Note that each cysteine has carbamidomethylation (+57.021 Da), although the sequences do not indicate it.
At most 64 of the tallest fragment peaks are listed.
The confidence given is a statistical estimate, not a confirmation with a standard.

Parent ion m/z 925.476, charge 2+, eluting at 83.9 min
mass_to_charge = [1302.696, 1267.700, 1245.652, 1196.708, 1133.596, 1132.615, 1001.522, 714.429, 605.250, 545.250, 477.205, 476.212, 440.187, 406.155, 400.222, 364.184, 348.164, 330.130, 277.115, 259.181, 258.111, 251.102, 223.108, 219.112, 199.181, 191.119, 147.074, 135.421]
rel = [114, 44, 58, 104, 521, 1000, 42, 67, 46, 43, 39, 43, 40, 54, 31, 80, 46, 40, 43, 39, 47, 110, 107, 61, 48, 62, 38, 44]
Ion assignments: 1132.615: y11, 1302.696: y13 +GI, 219.112: b2 +AF, 477.205: b4 +EE, 605.250: b6 +AG, 191.119: a2, 277.115: internal FE, 330.130: internal EEA
First choice: AFEEAGIPAGVFNTITGR
Conf.: 90%
Could also be: none
Calculated mass: 1848.9370 Da
Intensity explained: 47%
Backbone bonds with an ion: 5 of 17
Source protein: NADP-dependent glyceraldehyde-3-phosphate dehydrogenase (gapN, A0A0H2UQ00)
Location: 191-208
Taxon: Streptococcus pneumoniae
Precursor neutral mass: 1848.937 Da
Order not fixed by the main ion series: A1-F2, P8-R18

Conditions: The sample material stems from Streptococcus pneumoniae TIGR4. Conditions of this sample: strain: TIGR4; material: purified 70S ribosome; extract: in-gel trypsin digest, three gel slices. Digestion: trypsin. Spectra were acquired on Q Exactive HF.